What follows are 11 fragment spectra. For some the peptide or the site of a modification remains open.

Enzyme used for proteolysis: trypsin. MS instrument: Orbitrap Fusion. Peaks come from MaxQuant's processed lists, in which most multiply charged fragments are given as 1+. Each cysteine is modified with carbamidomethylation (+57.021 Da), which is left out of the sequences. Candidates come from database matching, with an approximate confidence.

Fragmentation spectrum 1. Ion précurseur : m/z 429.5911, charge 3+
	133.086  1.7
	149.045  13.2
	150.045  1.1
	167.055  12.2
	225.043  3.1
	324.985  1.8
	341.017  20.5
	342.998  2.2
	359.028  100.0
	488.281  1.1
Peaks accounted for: 488.281 y_4
Sequence: RIATPFIAELR
Conf.: uncertain, 60%
Runners-up: something else - uncertain, 40%

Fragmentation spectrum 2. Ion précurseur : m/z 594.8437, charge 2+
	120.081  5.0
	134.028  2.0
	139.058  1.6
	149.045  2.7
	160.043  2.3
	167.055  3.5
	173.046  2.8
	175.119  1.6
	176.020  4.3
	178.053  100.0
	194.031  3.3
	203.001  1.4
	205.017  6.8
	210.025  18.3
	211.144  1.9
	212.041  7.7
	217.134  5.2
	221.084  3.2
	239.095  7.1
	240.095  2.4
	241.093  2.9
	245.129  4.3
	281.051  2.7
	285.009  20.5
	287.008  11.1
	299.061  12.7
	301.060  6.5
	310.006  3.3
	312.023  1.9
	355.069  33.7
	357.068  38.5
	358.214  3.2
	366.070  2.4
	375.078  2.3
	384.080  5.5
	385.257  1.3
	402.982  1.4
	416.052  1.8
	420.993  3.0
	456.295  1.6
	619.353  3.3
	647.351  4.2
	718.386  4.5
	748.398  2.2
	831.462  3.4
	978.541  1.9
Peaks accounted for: 120.081 immonium F | 175.119 y_1 | 211.144 b_2 | 358.214 b_3 | 647.351 y_5 | 718.386 y_6 | 831.462 y_7 | 978.541 y_8
Sequence: IPFLAPDFIR
Conf.: probable, 90%
Modifications: none
Formula: C59H89N13O13
Monoisotopic mass: 1187.6703 Da
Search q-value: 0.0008
Order not shown by the fragments: I1-P2, P6-I9

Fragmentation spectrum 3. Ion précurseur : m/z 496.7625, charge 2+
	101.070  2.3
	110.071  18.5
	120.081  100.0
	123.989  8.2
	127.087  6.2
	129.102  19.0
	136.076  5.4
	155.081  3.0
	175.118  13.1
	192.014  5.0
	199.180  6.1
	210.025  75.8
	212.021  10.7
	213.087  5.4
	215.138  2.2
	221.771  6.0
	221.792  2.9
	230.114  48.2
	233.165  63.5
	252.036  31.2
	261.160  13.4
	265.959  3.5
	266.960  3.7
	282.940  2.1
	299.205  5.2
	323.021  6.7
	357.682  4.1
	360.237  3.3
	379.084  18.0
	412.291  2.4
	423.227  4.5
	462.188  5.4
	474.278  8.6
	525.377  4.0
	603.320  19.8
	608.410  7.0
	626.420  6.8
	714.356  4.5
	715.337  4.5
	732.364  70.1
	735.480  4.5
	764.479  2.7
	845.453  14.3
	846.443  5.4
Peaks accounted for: 120.081 immonium F | 175.118 y_1 | 233.165 a_2 | 261.160 b_2 | 357.682 y_6-H2O^2 | 360.237 y_3 | 423.227 y_7^2 | 474.278 y_4 | 603.320 y_5 | 714.356 y_6-H2O | 715.337 y_6-NH3 | 732.364 y_6 | 845.453 y_7
Sequence: FLEENGKR
Conf.: secure, 99%
Modifications: none
Formula: C43H69N13O14
Monoisotopic mass: 991.5087 Da
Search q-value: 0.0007
Order not shown by the fragments: G6-K7

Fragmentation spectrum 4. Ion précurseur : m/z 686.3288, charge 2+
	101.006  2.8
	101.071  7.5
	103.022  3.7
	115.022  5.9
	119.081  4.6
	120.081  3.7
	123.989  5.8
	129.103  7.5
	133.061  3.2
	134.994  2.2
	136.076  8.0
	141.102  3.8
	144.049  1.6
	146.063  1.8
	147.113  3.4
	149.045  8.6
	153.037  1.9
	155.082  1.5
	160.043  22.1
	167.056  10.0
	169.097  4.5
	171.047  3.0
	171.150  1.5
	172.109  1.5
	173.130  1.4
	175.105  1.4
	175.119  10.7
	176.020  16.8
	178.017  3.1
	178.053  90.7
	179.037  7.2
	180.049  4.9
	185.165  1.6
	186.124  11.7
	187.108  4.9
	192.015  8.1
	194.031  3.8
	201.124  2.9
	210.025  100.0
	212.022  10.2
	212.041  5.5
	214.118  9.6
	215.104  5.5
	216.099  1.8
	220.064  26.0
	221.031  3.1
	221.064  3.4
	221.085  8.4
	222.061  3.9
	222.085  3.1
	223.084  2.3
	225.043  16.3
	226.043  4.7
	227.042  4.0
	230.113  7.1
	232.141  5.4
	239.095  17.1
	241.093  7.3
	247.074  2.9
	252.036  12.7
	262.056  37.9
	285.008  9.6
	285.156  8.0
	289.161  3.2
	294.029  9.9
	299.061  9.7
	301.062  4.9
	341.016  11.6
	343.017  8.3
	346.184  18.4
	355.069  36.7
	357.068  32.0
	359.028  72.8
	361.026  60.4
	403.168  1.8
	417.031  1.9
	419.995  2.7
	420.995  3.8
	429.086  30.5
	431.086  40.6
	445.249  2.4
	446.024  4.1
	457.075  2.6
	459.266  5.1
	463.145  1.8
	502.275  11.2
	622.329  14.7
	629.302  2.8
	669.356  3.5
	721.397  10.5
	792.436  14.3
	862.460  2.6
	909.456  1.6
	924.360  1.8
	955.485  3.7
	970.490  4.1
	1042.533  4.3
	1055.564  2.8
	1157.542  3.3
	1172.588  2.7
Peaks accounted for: 136.076 immonium Y | 175.119 y_1 | 187.108 a_2 | 215.104 b_2 | 459.266 y_4 | 622.329 y_5 | 721.397 y_6 | 792.436 y_7 | 955.485 y_8 | 1042.533 y_9 | 1157.542 y_10
Sequence: VDDSYAVYANVR
Conf.: probable, 90%
Modifications: none
Formula: C60H90N16O21
Monoisotopic mass: 1370.6466 Da
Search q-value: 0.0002
Order not shown by the fragments: V1-D2, A9-V11

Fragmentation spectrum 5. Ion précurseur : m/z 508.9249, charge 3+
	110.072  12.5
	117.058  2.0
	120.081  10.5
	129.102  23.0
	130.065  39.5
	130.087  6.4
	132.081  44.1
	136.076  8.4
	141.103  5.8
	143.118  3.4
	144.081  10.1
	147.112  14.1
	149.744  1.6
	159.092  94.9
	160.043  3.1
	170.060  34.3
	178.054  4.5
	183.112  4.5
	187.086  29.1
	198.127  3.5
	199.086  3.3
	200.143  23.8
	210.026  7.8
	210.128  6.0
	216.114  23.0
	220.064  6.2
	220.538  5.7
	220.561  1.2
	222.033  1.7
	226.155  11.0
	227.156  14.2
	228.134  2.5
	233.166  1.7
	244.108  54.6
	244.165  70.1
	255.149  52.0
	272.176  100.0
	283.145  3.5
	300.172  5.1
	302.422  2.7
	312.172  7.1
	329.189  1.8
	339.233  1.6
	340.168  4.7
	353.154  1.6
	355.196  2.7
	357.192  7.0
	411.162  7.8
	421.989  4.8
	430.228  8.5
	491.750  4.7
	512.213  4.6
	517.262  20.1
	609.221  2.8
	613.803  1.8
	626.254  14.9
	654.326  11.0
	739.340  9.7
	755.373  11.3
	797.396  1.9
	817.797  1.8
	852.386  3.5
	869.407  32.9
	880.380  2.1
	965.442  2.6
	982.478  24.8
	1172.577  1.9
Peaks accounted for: 159.092 immonium W | 216.114 a_2 | 244.108 b_2 | 255.149 y_2-NH3 | 272.176 y_2 | 357.192 b_3 | 755.373 y_6 | 852.386 y_7-NH3
Sequence: WGLAEVNPEAWPR
Conf.: probable, 85%
Runners-up: something else - outside chance, 15%
Modifications: none
Formula: C71H101N19O19
Monoisotopic mass: 1523.7521 Da
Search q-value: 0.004
Order not shown by the fragments: W1-G2, A4-N7, P8-W11, P12-R13

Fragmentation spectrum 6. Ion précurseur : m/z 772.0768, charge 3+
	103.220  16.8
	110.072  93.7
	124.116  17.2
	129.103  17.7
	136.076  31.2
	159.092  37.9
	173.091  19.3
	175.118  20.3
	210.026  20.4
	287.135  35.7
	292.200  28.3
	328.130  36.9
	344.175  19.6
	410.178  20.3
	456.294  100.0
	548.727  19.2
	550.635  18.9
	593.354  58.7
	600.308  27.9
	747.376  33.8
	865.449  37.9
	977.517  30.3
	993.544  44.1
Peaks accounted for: 110.072 immonium H | 173.091 b_2 | 175.118 y_1 | 287.135 b_3 | 456.294 y_4 | 593.354 y_5 | 865.449 b_9 | 993.544 y_9
Sequence: TANLHTGGILEDVTDALHPALR
Conf.: probable, 90%
Modifications: none
Formula: C100H164N30O33
Monoisotopic mass: 2313.2077 Da
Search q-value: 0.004
Order not shown by the fragments: T1-A2, L4-I9, L10-V13, T14-L17, P19-L21

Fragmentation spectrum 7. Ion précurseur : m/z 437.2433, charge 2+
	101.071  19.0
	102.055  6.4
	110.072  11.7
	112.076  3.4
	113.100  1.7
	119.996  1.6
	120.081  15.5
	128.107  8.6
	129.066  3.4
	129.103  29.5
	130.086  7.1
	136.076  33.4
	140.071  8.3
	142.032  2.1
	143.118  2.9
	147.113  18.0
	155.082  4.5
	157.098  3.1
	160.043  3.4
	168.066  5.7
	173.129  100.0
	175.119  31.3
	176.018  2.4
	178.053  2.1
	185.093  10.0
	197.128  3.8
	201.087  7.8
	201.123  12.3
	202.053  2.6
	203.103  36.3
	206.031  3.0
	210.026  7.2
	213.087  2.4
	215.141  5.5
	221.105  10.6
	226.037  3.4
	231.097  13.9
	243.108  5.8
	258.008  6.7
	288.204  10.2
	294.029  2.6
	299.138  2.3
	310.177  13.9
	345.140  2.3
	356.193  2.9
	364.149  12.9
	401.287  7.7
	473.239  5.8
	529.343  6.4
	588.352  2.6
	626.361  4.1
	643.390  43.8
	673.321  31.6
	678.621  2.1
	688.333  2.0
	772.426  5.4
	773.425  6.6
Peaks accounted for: 101.071 immonium Q | 102.055 immonium E | 175.119 y_1 | 203.103 a_2 | 213.087 b_2-H2O | 231.097 b_2 | 288.204 y_2 | 345.140 b_3 | 356.193 internal NQL | 401.287 y_3 | 529.343 y_4 | 626.361 y_5-NH3 | 643.390 y_5 | 772.426 y_6
Sequence: TENQLLR
Conf.: secure, 99%
Modifications: none
Formula: C36H64N12O13
Monoisotopic mass: 872.4716 Da
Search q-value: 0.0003
Order not shown by the fragments: none

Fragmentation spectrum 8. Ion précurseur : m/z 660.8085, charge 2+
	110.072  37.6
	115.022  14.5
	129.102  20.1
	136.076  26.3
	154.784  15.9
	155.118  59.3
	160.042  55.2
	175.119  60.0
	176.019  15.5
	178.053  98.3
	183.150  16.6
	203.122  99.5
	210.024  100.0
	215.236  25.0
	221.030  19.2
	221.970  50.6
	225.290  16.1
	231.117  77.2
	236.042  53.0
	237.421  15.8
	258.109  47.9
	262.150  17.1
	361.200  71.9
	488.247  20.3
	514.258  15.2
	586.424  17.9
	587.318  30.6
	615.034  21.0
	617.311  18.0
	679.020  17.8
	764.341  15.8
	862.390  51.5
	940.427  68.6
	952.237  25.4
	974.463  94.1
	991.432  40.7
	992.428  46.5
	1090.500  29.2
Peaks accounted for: 175.119 y_1 | 203.122 a_2 | 231.117 b_2 | 862.390 y_8 | 991.432 y_9 | 992.428 y_9 13C | 1090.500 y_10
Sequence: VMVEGDEEASVR
Conf.: probable, 90%
Modifications: none
Formula: C53H89N15O22S
Monoisotopic mass: 1319.6027 Da
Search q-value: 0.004
Order not shown by the fragments: V1-M2, G5-V11

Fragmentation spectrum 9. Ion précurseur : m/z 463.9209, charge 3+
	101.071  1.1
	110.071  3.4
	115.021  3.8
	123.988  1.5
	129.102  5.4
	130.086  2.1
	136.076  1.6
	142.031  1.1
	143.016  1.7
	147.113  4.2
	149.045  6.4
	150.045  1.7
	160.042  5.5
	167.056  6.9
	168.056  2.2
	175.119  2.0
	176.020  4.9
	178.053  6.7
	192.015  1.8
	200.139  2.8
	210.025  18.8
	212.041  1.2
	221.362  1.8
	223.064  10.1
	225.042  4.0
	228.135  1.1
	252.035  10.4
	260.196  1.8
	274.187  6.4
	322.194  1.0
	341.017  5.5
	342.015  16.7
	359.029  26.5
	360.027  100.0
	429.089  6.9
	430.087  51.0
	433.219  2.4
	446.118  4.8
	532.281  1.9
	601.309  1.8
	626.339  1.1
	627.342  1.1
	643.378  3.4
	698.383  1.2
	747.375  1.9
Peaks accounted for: 101.071 immonium Q | 129.102 y_1-H2O | 130.086 y_1-NH3 | 147.113 y_1 | 322.194 y_6^2 | 433.219 b_3 | 532.281 b_4 | 601.309 b_5-H2O | 643.378 y_6 | 747.375 b_6
Sequence: RFEVSQPVDGKK
Conf.: probable, 90%
Modifications: none
Formula: C61H100N18O19
Monoisotopic mass: 1388.7412 Da
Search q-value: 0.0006
Order not shown by the fragments: R1-E3, S5-Q6, P7-K11

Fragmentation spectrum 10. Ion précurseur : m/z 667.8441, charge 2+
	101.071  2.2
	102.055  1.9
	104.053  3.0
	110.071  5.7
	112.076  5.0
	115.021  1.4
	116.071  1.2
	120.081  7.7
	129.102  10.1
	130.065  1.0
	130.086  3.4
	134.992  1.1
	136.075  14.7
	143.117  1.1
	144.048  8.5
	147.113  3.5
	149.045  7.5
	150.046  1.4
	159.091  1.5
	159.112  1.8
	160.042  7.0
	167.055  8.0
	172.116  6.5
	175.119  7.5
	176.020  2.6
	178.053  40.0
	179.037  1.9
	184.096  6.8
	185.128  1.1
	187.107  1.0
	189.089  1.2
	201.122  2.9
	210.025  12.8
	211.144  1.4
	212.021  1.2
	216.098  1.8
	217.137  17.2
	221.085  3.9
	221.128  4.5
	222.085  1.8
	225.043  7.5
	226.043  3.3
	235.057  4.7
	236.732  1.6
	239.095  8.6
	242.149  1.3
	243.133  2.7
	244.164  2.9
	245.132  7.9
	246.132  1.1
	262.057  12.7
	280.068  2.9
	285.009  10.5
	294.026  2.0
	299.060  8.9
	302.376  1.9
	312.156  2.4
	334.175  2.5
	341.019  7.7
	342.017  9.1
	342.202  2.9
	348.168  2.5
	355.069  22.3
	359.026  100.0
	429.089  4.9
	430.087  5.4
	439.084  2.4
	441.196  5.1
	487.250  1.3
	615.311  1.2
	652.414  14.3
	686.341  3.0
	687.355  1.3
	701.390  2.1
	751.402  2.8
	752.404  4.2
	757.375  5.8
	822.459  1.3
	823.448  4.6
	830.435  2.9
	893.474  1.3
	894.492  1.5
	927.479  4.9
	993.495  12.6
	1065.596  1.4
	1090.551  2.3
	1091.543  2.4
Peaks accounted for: 101.071 immonium Q | 104.053 immonium M | 129.102 y_1-H2O | 130.086 y_1-NH3 | 136.075 immonium Y | 147.113 y_1 | 217.137 a_2 | 244.164 y_2 | 245.132 b_2 | 487.250 y_5 | 615.311 y_6 | 686.341 y_7 | 757.375 y_8 | 830.435 b_8-H2O | 927.479 y_10 | 1090.551 y_11
Sequence: MLYGLAAQGDAPK
Conf.: probable, 90%
Modifications: none
Formula: C59H95N15O18S
Monoisotopic mass: 1333.6700 Da
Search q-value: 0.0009
Order not shown by the fragments: M1-L2, G4-L5, G9-A11

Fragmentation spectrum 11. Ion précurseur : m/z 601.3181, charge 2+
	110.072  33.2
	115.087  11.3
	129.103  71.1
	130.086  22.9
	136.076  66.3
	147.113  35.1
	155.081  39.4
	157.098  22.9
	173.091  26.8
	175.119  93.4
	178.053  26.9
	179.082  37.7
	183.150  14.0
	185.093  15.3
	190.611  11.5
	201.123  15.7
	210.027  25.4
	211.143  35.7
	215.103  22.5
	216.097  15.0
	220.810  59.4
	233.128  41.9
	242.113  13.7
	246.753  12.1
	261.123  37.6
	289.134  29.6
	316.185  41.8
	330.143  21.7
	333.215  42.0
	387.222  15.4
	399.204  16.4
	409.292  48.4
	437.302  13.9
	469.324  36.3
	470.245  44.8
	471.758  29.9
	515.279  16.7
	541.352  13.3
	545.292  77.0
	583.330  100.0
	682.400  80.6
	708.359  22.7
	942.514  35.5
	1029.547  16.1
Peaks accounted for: 110.072 immonium H | 136.076 immonium Y | 155.081 b_2-H2O | 157.098 internal SP-CO | 173.091 b_2 | 175.119 y_1 | 185.093 internal SP | 233.128 internal PY-CO | 242.113 b_3-H2O | 261.123 internal PY | 399.204 y_3 | 470.245 y_4 | 471.758 y_8^2 | 515.279 y_9^2 | 583.330 y_5 | 682.400 y_6 | 942.514 y_8 | 1029.547 y_9
Sequence: ATSPYVLASHR
Conf.: secure, 99%
Modifications: none
Formula: C53H84N16O16
Monoisotopic mass: 1200.6251 Da
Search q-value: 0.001
Order not shown by the fragments: A1-T2, P4-Y5, S9-H10